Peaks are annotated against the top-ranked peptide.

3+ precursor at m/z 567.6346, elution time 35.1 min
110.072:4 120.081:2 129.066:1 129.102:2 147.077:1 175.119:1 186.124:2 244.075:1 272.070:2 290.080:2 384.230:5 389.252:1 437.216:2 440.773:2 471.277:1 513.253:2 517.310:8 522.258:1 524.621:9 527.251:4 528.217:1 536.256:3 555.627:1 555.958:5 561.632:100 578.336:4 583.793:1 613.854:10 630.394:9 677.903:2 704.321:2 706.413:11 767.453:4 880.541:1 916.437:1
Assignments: 175.119 is y1, 389.252 is y3, 517.310 is y4, 630.394 is y5, 767.453 is y6, 384.230 is y6++, 880.541 is y7, 440.773 is y7++, 578.336 is y9++, 613.854 is y10++, 677.903 is y11++, 706.413 is y12++, 471.277 is y12+++, 524.621 is y13+++, 290.080 is b2, 536.256 is b9++, 186.124 is y3-H2O++, 272.070 is b2-H2O, 916.437 is b8-H2O, 527.251 is b9-H2O++, 583.793 is b10-H2O++, 561.632 is prec-H2O+++, 110.072 is imm H, 120.081 is imm F
Peptide: EC(+57.02)GKAFQLHIQLTR [high, 99%]
Elemental formula: C74H121N23O21S
Calculated monoisotopic mass: 1699.8828 Da
Precursor mass error: -0.5 ppm
Precursor neutral mass: 1699.882 Da
Order taken from the database: F6-Q7, L12-T13

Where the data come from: Recorded for this sample: run type: standard. Note that fragmentation was by HCD. These are synthetic peptides, not a digest.